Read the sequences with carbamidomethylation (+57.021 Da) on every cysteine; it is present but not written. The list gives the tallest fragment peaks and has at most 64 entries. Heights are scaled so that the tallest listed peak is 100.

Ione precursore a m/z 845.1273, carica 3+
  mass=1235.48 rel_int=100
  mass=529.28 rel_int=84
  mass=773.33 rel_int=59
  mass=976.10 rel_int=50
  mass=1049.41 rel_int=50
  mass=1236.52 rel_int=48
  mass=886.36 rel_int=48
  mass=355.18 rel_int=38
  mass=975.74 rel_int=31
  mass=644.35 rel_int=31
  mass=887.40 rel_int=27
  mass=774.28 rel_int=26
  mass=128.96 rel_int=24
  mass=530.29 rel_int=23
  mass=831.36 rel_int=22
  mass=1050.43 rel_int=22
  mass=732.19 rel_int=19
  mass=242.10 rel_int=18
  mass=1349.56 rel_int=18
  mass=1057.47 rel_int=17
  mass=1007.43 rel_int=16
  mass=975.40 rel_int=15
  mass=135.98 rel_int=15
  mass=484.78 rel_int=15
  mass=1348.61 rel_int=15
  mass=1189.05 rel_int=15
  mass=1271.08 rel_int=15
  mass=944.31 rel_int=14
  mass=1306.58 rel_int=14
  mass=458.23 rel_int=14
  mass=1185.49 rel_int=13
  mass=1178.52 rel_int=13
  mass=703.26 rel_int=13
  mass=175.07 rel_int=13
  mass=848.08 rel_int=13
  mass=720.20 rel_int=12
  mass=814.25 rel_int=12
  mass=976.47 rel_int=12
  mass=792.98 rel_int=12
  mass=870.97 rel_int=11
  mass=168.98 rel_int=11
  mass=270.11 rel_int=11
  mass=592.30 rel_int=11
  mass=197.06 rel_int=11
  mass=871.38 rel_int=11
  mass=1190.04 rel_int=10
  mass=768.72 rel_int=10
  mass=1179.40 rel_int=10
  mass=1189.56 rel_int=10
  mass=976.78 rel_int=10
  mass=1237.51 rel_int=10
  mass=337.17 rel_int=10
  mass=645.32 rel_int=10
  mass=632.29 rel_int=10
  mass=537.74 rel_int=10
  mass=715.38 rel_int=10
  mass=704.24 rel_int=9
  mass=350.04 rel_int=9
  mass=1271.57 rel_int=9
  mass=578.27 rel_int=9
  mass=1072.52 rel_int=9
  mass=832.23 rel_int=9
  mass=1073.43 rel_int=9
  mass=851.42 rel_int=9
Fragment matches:
1235.48  y11+
529.28  y5+
773.33  y7+
1049.41  y9+
1236.52  y11+ iso1
886.36  y8+
355.18  b3+
644.35  y6+
887.40  y8+ iso1
774.28  y7+ iso1
530.29  y5+ iso1
831.36  y15++
1050.43  y9+ iso1
242.10  b2+
1057.47  b10+
135.98  immonium Y
1348.61  y12+
458.23  y4+
1185.49  b11+
1178.52  y10+
175.07  y1+
270.11  y2-H2O+
1179.40  y10+ iso1
337.17  b3-H2O+
645.32  y6+ iso1
Best match: IKIPVGTYGQQIGEYLEDAGIIR
Confidence: 99%
Alternatives: -
Modifications: none
Formula: C115H185N29O35
Mass error: +0.5 ppm
Explained intensity: 58%
Neutral mass: 2532.360 Da

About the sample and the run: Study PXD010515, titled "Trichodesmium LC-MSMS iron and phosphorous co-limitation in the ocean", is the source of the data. Taxonomy: Trichodesmium erythraeum IMS101. The sample: strain: IMS101. Digestion: trypsin. The instrument was Orbitrap Fusion. The fragment scans are low resolution (about ±0.5 m/z).